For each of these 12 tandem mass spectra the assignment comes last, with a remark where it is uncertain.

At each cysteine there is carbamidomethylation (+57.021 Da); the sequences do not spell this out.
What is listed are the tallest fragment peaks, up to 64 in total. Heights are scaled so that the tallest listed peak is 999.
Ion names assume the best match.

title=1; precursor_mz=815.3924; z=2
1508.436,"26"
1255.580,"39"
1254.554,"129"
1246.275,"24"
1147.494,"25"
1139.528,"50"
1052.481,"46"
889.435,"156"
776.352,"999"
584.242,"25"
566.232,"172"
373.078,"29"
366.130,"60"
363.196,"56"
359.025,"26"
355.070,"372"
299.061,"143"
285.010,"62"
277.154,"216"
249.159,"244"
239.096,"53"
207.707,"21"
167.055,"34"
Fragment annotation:
| m/z | ion |
|---|---|
| 363.196 | y3 |
| 776.352 | y7 |
| 889.435 | y8 |
| 1139.528 | y10 |
| 1254.554 | y11 |
| 277.154 | b2 |
| 249.159 | a2 |
| 366.130 | internal DSY |
Suggested sequence: LYVDSYIPSNDTSR
Estimated confidence: 99%

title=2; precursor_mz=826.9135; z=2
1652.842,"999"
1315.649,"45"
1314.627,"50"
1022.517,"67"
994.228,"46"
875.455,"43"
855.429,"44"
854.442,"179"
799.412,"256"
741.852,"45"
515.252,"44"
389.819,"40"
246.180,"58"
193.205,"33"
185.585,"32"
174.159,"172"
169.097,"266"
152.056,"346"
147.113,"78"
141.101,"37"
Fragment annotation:
| m/z | ion |
|---|---|
| 147.113 | y1 |
| 246.180 | y2 |
| 875.455 | y8 |
| 1022.517 | y9 |
| 1314.627 | y11 |
| 741.852 | y13²⁺ |
Suggested sequence: VAPAYEFSNEDALVK
Estimated confidence: 90%

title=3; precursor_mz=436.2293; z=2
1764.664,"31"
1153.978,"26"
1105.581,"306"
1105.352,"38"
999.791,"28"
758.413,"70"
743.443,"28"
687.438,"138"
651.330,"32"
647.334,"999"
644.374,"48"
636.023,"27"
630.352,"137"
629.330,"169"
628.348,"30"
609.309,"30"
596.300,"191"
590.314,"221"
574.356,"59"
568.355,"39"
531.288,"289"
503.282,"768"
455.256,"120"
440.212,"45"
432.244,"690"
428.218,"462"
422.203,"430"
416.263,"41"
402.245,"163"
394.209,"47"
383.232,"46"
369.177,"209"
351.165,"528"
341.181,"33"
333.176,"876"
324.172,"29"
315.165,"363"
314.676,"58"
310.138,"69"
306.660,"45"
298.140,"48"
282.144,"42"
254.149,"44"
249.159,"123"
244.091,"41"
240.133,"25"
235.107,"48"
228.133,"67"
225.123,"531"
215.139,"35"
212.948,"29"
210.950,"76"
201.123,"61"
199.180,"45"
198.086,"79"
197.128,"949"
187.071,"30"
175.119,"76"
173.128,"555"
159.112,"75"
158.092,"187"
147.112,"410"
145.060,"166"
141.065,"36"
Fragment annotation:
| m/z | ion |
|---|---|
| 147.112 | y1 |
| 333.176 | y3 |
| 432.244 | y4 |
| 503.282 | y5 |
| 590.314 | y6 |
| 647.334 | y7 |
| 324.172 | y7²⁺ |
| 225.123 | b2 |
| 282.144 | b3 |
| 369.177 | b4 |
| 440.212 | b5 |
| 596.300 | b7 |
| 315.165 | y3-H2O |
| 629.330 | y7-H2O |
| 351.165 | b4-H2O |
| 422.203 | b5-H2O |
| 197.128 | a2 |
| 254.149 | a3 |
| 341.181 | a4 |
| 145.060 | internal GS |
| 187.071 | internal GE |
| 228.133 | internal AVG |
Suggested sequence: [Gln->pyro-Glu]-QLGSAVGEK
Estimated confidence: 99%

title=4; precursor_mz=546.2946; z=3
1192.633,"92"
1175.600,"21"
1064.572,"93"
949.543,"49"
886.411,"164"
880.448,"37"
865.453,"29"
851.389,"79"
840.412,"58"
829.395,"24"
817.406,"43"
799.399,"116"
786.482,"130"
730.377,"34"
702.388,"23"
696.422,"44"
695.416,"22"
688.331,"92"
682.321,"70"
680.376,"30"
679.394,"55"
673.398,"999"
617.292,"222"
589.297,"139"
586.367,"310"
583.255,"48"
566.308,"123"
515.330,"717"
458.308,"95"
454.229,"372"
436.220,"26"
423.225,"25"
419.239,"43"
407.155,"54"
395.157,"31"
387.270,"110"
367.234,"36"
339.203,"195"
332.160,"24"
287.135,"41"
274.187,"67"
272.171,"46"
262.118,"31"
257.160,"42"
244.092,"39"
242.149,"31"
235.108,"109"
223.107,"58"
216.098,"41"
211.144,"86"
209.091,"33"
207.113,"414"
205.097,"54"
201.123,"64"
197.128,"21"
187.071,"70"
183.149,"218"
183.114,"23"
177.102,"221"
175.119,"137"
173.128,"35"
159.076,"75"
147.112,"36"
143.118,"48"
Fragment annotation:
| m/z | ion |
|---|---|
| 175.119 | y1 |
| 274.187 | y2 |
| 387.270 | y3 |
| 458.308 | y4 |
| 515.330 | y5 |
| 586.367 | y6 |
| 673.398 | y7 |
| 786.482 | y8 |
| 949.543 | y9 |
| 1064.572 | y10 |
| 1192.633 | y11 |
| 235.108 | b2 |
| 332.160 | b3 |
| 688.331 | b6 |
| 851.389 | b7 |
| 257.160 | y2-NH3 |
| 1175.600 | y11-NH3 |
| 207.113 | a2 |
| 159.076 | internal SA |
| 173.128 | internal IS-CO |
| 183.114 | internal IS-H2O |
| 183.149 | internal PI-CO |
| 201.123 | internal IS |
| 211.144 | internal PI |
| 216.098 | internal SAG |
| 242.149 | internal IQ |
| 244.092 | internal QD |
| 287.135 | internal SAGA |
| 339.203 | internal PIQ |
| 407.155 | internal QDY |
| 454.229 | internal PIQD |
| 617.292 | internal PIQDY |
| 730.377 | internal PIQDYI |
Suggested sequence: AYPIQDYISAGAIVR
Estimated confidence: 99%

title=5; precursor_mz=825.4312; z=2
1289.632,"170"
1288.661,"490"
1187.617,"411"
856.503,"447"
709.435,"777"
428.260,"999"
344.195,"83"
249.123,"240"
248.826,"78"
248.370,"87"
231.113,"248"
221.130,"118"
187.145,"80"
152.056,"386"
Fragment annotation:
| m/z | ion |
|---|---|
| 428.260 | y4 |
| 709.435 | y7 |
| 856.503 | y8 |
| 1187.617 | y11 |
| 1288.661 | y12 |
| 249.123 | b2 |
| 231.113 | b2-H2O |
| 344.195 | b3-H2O |
| 221.130 | a2 |
Suggested sequence: FTITSEDFPALPGVR
Estimated confidence: 90%

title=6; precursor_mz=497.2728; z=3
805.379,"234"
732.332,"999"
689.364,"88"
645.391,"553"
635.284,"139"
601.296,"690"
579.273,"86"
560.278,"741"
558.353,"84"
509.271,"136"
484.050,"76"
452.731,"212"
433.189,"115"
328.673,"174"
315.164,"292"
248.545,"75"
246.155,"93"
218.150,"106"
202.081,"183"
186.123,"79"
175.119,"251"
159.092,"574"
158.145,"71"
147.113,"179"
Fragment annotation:
| m/z | ion |
|---|---|
| 147.113 | y1 |
| 218.150 | y2 |
| 645.391 | y6 |
| 601.296 | b5 |
| 732.332 | b6 |
| 202.081 | internal SN |
| 315.164 | internal ISN |
Suggested sequence: ISREDMISNLIAK
Estimated confidence: 99%

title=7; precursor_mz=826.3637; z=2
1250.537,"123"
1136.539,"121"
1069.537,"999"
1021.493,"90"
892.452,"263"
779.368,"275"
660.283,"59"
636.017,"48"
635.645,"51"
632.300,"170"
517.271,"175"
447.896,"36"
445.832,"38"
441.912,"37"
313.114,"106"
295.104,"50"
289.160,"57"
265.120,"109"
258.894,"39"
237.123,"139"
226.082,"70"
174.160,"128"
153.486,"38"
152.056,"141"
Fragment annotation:
| m/z | ion |
|---|---|
| 289.160 | y2 |
| 517.271 | y4 |
| 632.300 | y5 |
| 779.368 | y6 |
| 892.452 | y7 |
| 1021.493 | y8 |
| 226.082 | b2-H2O |
| 313.114 | b3-H2O |
Suggested sequence: ENSANDELFDEVNR
Estimated confidence: 99%

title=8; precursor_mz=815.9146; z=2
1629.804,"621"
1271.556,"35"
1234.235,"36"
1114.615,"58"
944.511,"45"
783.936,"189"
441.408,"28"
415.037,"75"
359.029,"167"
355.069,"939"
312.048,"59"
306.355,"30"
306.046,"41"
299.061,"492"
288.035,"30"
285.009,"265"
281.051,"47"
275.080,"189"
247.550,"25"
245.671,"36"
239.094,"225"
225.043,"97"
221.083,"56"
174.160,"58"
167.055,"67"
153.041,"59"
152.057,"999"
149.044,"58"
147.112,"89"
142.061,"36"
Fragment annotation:
| m/z | ion |
|---|---|
| 147.112 | y1 |
| 944.511 | y8 |
| 1114.615 | y10 |
| 275.080 | b2 |
Suggested sequence: NCLEGIQTVQNLNK
Estimated confidence: 90%

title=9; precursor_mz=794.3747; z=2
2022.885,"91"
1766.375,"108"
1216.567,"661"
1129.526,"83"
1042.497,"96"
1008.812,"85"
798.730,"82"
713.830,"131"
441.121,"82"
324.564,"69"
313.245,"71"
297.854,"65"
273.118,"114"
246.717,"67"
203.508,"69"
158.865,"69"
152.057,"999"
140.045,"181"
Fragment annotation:
| m/z | ion |
|---|---|
| 1042.497 | y9 |
| 1129.526 | y10 |
| 1216.567 | y11 |
| 273.118 | b3 |
Suggested sequence: ASNVSSSFFASAQER
Estimated confidence: 90%

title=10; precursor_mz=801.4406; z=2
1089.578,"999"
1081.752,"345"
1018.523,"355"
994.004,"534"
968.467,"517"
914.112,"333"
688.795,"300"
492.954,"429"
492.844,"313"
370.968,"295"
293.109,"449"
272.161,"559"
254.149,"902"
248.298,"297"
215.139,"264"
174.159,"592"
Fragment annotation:
| m/z | ion |
|---|---|
| 1018.523 | y9 |
| 1089.578 | y10 |
| 272.161 | b3 |
| 254.149 | b3-H2O |
Suggested sequence: GITLQANELLVDTSK
Estimated confidence: 60%

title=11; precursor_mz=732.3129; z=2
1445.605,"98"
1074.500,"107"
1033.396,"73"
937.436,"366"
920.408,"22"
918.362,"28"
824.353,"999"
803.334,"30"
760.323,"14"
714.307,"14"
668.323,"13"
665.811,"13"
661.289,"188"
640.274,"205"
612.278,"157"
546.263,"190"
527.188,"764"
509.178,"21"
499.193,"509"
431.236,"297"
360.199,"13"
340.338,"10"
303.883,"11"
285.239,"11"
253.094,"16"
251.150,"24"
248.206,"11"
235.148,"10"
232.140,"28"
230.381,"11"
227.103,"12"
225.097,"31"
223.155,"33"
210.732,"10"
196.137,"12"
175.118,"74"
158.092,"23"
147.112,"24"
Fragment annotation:
| m/z | ion |
|---|---|
| 175.118 | y1 |
| 232.140 | y2 |
| 360.199 | y3 |
| 431.236 | y4 |
| 546.263 | y5 |
| 661.289 | y6 |
| 824.353 | y7 |
| 937.436 | y8 |
| 1074.500 | y9 |
| 527.188 | b4 |
| 640.274 | b5 |
| 803.334 | b6 |
| 918.362 | b7 |
| 1033.396 | b8 |
| 158.092 | y1-NH3 |
| 920.408 | y8-NH3 |
| 509.178 | b4-H2O |
| 499.193 | a4 |
| 612.278 | a5 |
| 223.155 | internal HI-CO |
| 225.097 | internal DH-CO |
| 251.150 | internal HI |
| 253.094 | internal DH |
Suggested sequence: [Gln->pyro-Glu]-QYDHIYDDAQGR
Estimated confidence: 99%

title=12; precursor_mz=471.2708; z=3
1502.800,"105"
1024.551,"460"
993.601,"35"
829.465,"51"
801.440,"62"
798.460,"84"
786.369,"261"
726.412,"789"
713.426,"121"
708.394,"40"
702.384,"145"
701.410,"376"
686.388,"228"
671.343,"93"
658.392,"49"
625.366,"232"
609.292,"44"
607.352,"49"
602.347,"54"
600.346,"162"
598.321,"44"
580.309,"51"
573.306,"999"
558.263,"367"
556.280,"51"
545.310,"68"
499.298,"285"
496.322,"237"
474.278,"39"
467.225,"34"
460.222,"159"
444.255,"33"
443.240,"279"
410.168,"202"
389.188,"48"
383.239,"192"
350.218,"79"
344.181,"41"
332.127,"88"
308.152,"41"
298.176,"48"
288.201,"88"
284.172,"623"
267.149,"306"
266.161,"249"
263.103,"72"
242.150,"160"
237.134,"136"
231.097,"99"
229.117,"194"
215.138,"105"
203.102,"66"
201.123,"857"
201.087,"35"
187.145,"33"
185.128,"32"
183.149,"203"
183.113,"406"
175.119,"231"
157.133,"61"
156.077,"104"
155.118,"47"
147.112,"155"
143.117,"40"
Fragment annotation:
| m/z | ion |
|---|---|
| 147.112 | y1 |
| 284.172 | y2 |
| 383.239 | y3 |
| 496.322 | y4 |
| 625.366 | y5 |
| 726.412 | y6 |
| 389.188 | b3 |
| 460.222 | b4 |
| 573.306 | b5 |
| 686.388 | b6 |
| 266.161 | y2-H2O |
| 607.352 | y5-H2O |
| 708.394 | y6-H2O |
| 556.280 | b5-NH3 |
| 545.310 | a5 |
| 658.392 | a6 |
| 332.127 | internal MEA |
| 344.181 | internal ITE |
| 350.218 | internal LVH |
Suggested sequence: KMEALITELVHK
Estimated confidence: 99%

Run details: The sample was obtained from Caenorhabditis elegans. Whole-worm lysate pulldown with biotinylated modified RNA baits; TCEP reduction, iodoacetamide alkylation, Lys-C/trypsin digestion, C18 desalting; nano RP-LC (50 cm EASY-Spray C18, 4 h gradient) on Q Exactive, DDA top-15 HCD; MaxQuant, iBAQ. Digest: trypsin. Instrument | Q Exactive. Fragments with a clear isotope pattern were recalculated as singly charged ions.